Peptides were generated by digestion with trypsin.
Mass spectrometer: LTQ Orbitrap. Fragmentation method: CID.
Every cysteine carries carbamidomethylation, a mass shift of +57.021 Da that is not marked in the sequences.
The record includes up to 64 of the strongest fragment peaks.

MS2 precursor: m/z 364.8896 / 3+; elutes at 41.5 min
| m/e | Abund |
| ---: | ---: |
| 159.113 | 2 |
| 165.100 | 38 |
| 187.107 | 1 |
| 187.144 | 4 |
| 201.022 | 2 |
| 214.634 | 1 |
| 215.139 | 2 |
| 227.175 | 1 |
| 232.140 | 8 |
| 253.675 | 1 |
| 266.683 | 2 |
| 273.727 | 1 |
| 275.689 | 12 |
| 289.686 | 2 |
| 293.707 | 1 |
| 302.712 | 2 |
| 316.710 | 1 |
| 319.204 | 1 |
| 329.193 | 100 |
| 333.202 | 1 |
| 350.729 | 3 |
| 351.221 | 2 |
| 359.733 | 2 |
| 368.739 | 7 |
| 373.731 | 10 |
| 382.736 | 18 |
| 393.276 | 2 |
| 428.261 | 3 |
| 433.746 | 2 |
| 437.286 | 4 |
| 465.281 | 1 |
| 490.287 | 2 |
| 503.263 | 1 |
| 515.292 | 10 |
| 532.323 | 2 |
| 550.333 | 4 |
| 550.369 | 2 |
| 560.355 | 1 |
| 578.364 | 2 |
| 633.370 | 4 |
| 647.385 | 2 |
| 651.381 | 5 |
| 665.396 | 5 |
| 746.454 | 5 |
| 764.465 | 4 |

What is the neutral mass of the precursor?
That works out to 1091.647 Da: (m/z − 1.00728) × 3.

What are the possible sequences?
1) LIILHSSPGR (confidence 95%)

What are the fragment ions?
165.100 [y3^2], 227.175 [b2], 232.140 [y2], 329.193 [y3], 373.731 [b7-H2O^2], 382.736 [b7^2], 433.746 [y8^2], 490.287 [y9^2], 746.454 [b7-H2O], 764.465 [b7]

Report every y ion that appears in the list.
y2, y3, y8 and y9.

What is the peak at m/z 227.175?
The signal at m/z 227.175 is annotated b2: the first 2 residues (LI), charge 1+.

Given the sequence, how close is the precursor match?
The error is +1.7 ppm, given a calculated m/z of 364.8890.

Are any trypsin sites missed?
No missed sites.